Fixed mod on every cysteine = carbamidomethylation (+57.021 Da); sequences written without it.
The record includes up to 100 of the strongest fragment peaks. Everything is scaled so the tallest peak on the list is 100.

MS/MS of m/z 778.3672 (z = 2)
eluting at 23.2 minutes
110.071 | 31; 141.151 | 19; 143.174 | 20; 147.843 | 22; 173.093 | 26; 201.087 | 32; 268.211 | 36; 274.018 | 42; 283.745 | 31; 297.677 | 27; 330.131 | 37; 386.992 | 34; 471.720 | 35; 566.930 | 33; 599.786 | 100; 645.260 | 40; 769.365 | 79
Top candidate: none found
Precursor neutral mass: 1554.720 Da

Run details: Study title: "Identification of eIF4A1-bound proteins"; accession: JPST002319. The biological material was derived from Homo sapiens. Experimental condition: strain: HEK293; material: cells; extract: streptavidin pulldown; silac mix: light naive cells vs heavy SBP-tagged eIF4A1-expressing cells. The protein sample was treated with trypsin for digestion. MS/MS acquired on Q Exactive.